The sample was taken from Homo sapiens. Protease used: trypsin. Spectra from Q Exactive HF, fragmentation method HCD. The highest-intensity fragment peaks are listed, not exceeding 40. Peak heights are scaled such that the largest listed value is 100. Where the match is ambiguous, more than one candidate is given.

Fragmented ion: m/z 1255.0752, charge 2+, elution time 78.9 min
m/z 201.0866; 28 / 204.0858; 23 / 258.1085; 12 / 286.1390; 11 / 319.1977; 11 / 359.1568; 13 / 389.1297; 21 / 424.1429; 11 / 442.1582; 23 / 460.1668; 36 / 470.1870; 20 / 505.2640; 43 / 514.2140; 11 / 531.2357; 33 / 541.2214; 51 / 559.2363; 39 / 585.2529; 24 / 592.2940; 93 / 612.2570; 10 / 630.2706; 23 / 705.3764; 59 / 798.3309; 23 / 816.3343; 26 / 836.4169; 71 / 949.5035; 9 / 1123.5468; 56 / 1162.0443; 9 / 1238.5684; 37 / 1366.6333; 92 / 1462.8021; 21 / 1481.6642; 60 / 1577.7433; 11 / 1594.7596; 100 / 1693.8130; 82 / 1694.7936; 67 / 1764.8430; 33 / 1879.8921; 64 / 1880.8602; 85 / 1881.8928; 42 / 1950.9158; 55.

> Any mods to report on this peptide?
Yes, the peptide is modified: deamidation on N8 and propionamide on C16.

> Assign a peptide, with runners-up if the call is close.
AEGSDVAN[Deamidated]AVLDGADC[Propionamide]IMLSGETAK
Confidence: very strong, 98%
Could also be: nothing close

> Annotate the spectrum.
201.0866: b2 | 258.1085: b3 | 286.1390: internal-DVA | 319.1977: y3 | 359.1568: internal-GSDV | 389.1297: internal-EGSD | 442.1582: b5-H2O | 460.1668: b5 | 505.2640: y5 | 541.2214: b6-H2O | 559.2363: b6 | 592.2940: y6 | 612.2570: b7-H2O | 630.2706: b7 | 705.3764: y7 | 798.3309: b9-H2O | 816.3343: b9 | 836.4169: y8 | 949.5035: y9 | 1123.5468: y10 | 1238.5684: y11 | 1366.6333: y13 | 1481.6642: y14 | 1594.7596: y15 | 1693.8130: y16 | 1764.8430: y17 | 1879.8921: y18 | 1950.9158: y19

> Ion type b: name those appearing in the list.
b2, b3, b5, b6, b7 and b9.